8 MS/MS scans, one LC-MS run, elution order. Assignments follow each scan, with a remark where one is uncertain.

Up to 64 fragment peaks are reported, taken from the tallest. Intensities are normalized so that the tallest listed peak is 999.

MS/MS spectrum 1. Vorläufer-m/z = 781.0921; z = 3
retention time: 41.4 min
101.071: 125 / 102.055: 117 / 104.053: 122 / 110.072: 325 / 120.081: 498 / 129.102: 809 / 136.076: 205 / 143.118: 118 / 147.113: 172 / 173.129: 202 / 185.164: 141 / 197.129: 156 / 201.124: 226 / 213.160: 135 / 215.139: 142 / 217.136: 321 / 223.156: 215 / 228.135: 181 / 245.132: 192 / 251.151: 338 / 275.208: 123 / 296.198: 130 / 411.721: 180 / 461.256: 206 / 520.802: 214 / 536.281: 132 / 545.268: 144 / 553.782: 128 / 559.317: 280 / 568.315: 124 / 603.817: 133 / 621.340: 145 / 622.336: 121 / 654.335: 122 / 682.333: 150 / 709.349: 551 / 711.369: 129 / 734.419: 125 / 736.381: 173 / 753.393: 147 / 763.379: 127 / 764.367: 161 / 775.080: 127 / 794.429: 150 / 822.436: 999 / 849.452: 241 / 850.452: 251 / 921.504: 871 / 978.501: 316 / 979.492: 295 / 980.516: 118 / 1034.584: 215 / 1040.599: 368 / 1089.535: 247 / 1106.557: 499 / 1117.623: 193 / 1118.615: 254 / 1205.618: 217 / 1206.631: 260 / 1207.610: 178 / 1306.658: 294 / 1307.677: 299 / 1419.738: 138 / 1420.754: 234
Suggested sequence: HLIETDLVLTVQEDITNMKK isolated at M+1, 99%
Modified residues: none
Formula: C102H174N26O34S
Monoisotopic mass: 2339.2406 Da
Fragment ions:
mz,ion
101.071,imm. Q
102.055,imm. E
104.053,imm. M
110.072,imm. H
129.102,y1-H2O+
147.113,y1+
173.129,TV-CO internal
185.164,LV-CO internal
197.129,LT-H2O internal
201.124,TV internal
213.160,LV internal
215.139,LT internal
223.156,a2+
228.135,VQ internal
251.151,b2+
275.208,y2+
411.721,b7++
461.256,b8++
545.268,y9-NH3++
553.782,y9++
559.317,b10-H2O++
568.315,b10++
621.340,y5+
709.349,b6+
734.419,y6+
775.080,parent-NH3+++
822.436,b7+
849.452,y7+
850.452,y7+ isotope
921.504,b8+
978.501,y8+
980.516,y17-NH3++
1034.584,b9+
1089.535,y9-NH3+
1106.557,y9+
1117.623,b10-H2O+
1205.618,y10+
1206.631,y10+ isotope
1306.658,y11+
1419.738,y12+
1420.754,y12+ isotope

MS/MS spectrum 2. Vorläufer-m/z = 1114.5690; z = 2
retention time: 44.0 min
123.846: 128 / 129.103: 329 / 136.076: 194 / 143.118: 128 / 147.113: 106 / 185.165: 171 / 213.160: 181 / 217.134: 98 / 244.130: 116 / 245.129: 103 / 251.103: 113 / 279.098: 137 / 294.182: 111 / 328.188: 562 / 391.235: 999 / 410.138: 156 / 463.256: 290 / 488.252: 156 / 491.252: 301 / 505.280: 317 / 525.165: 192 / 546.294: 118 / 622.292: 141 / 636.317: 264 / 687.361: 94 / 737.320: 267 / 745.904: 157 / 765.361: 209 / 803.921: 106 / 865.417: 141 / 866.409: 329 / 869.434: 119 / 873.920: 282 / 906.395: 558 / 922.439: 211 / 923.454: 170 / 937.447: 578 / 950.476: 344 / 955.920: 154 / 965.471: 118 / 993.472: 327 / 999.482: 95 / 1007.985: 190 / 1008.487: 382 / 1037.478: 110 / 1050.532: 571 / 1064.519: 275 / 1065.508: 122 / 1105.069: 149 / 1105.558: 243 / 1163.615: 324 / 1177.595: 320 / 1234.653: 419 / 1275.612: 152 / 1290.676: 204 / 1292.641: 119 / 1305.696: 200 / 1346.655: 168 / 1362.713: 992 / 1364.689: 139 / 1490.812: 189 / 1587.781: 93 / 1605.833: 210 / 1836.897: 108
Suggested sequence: LVDYMDKGAAIIATEMNPFK isolated at M+1, 99%
Modified residues: none
Formula: C100H159N23O30S2
Monoisotopic mass: 2226.1065 Da
Fragment ions:
mz,ion
129.103,y1-H2O+
136.076,imm. Y
147.113,y1+
185.165,a2+
213.160,b2+
217.134,PF-CO internal
244.130,DK internal
245.129,PF internal
251.103,DY-CO internal
279.098,DY internal
294.182,y2+
328.188,b3+
391.235,y3+
410.138,DYM internal
463.256,a4+
488.252,y4-NH3+
491.252,b4+
505.280,y4+
525.165,DYMD internal
622.292,b5+
636.317,y5+
737.320,b6+
745.904,y14++
765.361,y6+
865.417,b7+
866.409,y7+
922.439,b8+
937.447,y8+
950.476,y17++
993.472,b9+
999.482,y18-NH3++
1007.985,y18++
1008.487,y18++ isotope
1050.532,y9+
1064.519,b10+
1105.558,parent-NH3++
1163.615,y10+
1177.595,b11+
1234.653,y11+
1290.676,b12+
1305.696,y12+
1362.713,y13+
1490.812,y14+
1605.833,y15+
1836.897,b17+

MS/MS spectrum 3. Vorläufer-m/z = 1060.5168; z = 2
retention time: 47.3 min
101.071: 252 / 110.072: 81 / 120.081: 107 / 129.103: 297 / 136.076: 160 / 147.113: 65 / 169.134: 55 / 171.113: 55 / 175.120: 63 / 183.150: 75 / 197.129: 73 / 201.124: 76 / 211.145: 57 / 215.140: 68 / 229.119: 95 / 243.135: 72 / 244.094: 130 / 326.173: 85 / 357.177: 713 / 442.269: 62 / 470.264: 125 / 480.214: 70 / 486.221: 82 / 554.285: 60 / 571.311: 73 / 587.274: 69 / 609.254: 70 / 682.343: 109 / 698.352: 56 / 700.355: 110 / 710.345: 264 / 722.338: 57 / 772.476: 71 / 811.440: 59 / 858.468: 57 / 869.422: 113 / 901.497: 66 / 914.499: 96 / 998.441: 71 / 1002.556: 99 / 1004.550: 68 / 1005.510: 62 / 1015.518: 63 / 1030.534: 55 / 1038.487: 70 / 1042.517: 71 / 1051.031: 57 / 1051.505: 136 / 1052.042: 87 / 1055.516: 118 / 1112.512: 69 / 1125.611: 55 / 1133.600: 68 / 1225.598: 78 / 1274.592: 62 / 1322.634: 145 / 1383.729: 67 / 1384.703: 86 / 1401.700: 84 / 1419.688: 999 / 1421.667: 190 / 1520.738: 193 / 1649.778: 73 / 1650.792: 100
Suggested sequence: LDQIETPPINEFLEDMSK isolated at M+1, 99%
Modified residues: none
Formula: C93H147N21O33S
Monoisotopic mass: 2118.0191 Da
Fragment ions:
mz,ion
101.071,imm. Q
120.081,imm. F
129.103,y1-H2O+
147.113,y1+
183.150,PI-CO internal
201.124,a2+
211.145,PI internal
215.140,IE-CO internal
229.119,b2+
243.135,IE internal
244.094,DQ internal
357.177,b3+
442.269,a4+
470.264,b4+
480.214,y4+
486.221,DQIE internal
609.254,y5+
682.343,b6-H2O+
698.352,PPINEF internal
700.355,b6+
710.345,y12++
722.338,y6+
869.422,y7+
998.441,y8+
1051.031,parent-H2O++
1051.505,parent-NH3++
1112.512,y9+
1225.598,y10+
1322.634,y11+
1419.688,y12+
1520.738,y13+
1649.778,y14+
1650.792,y14+ isotope

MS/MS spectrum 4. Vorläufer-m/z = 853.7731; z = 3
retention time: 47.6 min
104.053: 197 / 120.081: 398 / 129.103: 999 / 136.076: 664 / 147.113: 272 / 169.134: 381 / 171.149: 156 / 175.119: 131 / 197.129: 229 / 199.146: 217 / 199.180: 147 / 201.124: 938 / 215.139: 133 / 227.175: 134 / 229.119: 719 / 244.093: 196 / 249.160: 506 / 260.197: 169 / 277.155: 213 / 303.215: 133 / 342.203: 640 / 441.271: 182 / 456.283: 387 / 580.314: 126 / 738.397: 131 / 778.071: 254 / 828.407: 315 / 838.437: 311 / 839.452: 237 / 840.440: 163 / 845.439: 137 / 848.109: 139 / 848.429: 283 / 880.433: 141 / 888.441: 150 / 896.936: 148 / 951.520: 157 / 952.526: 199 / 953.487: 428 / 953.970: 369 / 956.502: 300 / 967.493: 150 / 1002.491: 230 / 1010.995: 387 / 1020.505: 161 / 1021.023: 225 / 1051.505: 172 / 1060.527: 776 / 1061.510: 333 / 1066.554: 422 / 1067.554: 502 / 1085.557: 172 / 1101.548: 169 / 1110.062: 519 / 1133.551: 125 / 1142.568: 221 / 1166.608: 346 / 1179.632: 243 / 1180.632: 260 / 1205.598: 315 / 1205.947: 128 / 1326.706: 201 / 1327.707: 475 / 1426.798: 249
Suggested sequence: IYNEQGADELVFLDITASFEKR isolated at M+1, 85%
Modified residues: none
Formula: C115H176N28O38
Monoisotopic mass: 2557.2700 Da
Fragment ions:
mz,ion
120.081,imm. F
136.076,imm. Y
175.119,y1+
249.160,a2+
277.155,b2+
303.215,y2+
838.437,y7+
951.520,y8+
952.526,y8+ isotope
1066.554,y9+
1067.554,y9+ isotope
1179.632,y10+
1180.632,y10+ isotope
1326.706,y11+
1327.707,y11+ isotope

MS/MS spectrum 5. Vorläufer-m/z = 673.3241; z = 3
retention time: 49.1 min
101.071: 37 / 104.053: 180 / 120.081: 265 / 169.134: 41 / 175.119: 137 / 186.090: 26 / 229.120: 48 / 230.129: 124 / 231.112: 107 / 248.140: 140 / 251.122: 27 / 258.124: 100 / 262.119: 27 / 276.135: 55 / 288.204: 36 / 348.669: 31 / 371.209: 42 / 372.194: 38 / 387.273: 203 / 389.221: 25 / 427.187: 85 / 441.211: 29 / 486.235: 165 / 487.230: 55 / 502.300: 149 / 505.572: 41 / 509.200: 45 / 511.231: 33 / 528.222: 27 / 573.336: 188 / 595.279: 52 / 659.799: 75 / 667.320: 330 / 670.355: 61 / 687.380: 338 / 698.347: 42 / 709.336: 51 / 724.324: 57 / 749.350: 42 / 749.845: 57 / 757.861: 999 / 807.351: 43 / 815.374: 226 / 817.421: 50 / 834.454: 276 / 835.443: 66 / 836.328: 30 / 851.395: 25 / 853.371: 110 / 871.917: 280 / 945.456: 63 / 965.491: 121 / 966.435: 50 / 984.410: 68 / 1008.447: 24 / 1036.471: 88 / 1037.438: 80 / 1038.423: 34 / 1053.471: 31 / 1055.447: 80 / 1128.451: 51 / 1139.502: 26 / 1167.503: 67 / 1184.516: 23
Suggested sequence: QFLDPVEMAMFNADVIR with a sodium ion in place of a proton (+21.982 Da); the site is not settled, 90%
Fragment ions:
mz,ion
101.071,a1+
104.053,imm. M
120.081,imm. F
175.119,y1+
229.120,LD internal
248.140,a2+
258.124,b2-H2O+
262.119,FN internal
276.135,b2+
288.204,y2+
371.209,b3-H2O+
372.194,b3-NH3+
387.273,y3+
389.221,b3+
486.235,b4-H2O+
502.300,y4+
573.336,y5+
659.799,y11++
667.320,parent-H2O+++
670.355,y6-NH3+
687.380,y6+
709.336,y12++
749.350,y13-NH3++
749.845,y13-NH3++ isotope
757.861,y13++
815.374,y14++
817.421,y7-NH3+
834.454,y7+
851.395,b7+
871.917,y15++
945.456,y16++
965.491,y8+
1053.471,b9+
1184.516,b10+

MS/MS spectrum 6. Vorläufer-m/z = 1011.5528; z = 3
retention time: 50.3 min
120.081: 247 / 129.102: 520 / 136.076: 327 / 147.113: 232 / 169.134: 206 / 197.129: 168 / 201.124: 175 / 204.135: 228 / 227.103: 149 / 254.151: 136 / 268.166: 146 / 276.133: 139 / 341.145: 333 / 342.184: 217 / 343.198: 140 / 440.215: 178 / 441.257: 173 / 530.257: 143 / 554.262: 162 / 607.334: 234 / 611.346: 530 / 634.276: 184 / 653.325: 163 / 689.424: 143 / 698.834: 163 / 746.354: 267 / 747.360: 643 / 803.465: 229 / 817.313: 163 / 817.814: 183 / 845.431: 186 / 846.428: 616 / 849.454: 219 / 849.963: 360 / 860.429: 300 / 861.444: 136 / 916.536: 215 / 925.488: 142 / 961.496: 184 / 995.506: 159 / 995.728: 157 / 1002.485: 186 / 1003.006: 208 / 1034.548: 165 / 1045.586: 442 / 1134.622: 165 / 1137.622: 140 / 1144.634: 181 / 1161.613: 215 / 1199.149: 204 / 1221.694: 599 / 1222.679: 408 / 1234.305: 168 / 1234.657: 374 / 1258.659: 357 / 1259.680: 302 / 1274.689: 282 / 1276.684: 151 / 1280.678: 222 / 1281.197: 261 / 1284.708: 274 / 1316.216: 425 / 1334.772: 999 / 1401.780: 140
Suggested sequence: PVAALIREEIEIPENVN[+0.9840]VEINGSTVVVK, 75%; else PVAALIREEIEIPEN[+0.9840]VNVEINGSTVVVK, 10%
The peaks do not settle the modification site.
Fragment ions (top candidate):
mz,ion
129.102,y1-H2O+
147.113,y1+
169.134,a2+
197.129,b2+
268.166,b3+
341.145,PEN internal
440.215,PENV internal
611.346,b11++
689.424,y7+
803.465,y8+
849.963,y16++
916.536,y9+
1045.586,y10+
1144.634,y11+
1221.694,b11+
1234.657,y22++
1259.680,y12+
1334.772,b12+

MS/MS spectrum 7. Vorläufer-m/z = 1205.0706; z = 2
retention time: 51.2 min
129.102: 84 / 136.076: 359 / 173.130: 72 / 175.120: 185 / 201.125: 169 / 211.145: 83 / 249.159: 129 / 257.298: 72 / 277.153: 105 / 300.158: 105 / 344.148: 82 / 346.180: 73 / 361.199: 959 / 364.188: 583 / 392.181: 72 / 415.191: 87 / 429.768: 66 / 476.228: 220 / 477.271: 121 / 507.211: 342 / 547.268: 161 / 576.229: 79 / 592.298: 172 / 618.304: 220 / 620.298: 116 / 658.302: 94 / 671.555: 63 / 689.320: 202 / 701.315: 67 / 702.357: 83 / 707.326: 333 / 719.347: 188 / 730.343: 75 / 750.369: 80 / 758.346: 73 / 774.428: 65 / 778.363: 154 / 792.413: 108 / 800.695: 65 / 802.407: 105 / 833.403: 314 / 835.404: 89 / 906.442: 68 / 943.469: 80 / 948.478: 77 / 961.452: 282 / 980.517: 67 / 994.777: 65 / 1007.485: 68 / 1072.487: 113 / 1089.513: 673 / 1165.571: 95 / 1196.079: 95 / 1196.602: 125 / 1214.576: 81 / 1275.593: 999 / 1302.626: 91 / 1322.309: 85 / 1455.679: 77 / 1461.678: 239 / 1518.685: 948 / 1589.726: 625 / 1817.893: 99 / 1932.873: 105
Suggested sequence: SLYIDDIAGWWQQNTAADWR, 99%
Modified residues: none
Formula: C110H153N29O33
Monoisotopic mass: 2408.1186 Da
Error: +3.4 ppm
Termini: one end was not made by the enzyme
Fragment ions:
mz,ion
136.076,imm. Y
173.130,a2+
175.120,y1+
201.125,b2+
249.159,LY-CO internal
277.153,LY internal
300.158,DIA internal
344.148,IDD internal
346.180,b3-H2O+
361.199,y2+
364.188,b3+
392.181,YID internal
476.228,y3+
477.271,b4+
507.211,YIDD internal
547.268,y4+
592.298,b5+
618.304,y5+
689.320,b6-H2O+
707.326,b6+
719.347,y6+
802.407,b7-H2O+
833.403,y7+
948.478,b9+
961.452,y8+
1072.487,y9-NH3+
1089.513,y9+
1196.079,parent-H2O++
1275.593,y10+
1302.626,b11-H2O+
1461.678,y11+
1518.685,y12+
1589.726,y13+
1932.873,y16+

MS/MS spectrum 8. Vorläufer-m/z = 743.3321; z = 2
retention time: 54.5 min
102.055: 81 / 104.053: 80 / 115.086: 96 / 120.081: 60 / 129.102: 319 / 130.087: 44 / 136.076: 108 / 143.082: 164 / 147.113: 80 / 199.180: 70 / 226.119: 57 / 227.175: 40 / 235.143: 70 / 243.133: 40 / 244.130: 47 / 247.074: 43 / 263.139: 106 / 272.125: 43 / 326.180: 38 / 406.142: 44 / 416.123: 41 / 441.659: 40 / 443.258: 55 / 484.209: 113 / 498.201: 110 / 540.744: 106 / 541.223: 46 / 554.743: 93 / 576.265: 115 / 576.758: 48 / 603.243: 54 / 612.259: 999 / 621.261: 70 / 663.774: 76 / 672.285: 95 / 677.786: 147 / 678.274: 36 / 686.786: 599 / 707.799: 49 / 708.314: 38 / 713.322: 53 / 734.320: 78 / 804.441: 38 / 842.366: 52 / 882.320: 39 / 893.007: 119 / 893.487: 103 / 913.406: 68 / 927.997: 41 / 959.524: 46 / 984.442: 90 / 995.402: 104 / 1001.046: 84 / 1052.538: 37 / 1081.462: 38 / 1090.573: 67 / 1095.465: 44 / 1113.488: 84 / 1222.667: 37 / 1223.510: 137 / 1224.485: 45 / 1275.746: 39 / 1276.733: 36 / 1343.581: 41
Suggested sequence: AATEEAAEALIDML with a potassium ion in place of a proton (+37.956 Da) (unlocalised), 90%
Fragment ions:
mz,ion
102.055,imm. E
104.053,imm. M
115.086,a2+
143.082,b2+
226.119,b3-H2O+
244.130,b3+
263.139,y2+
272.125,EAA internal
416.123,y3+
484.209,b5-H2O+
713.322,y6+
734.320,parent-H2O++
842.366,y7+
913.406,y8+
984.442,y9+
1052.538,b11-H2O+
1095.465,y10-H2O+
1113.488,y10+
1223.510,b12+
1343.581,y12+

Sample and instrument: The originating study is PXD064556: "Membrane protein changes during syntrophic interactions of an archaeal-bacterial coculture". Organisms in this study: Nitratidesulfovibrio vulgaris str. Hildenborough and Methanococcus maripaludis S2. The sample: treatment: monoculture; material: whole cells; medium: CCMA medium, anaerobic, 37 °C; time: stationary phase. Proteins were subjected to digestion with trypsin. MS instrument: Orbitrap Exploris 480 | fragmentation: HCD.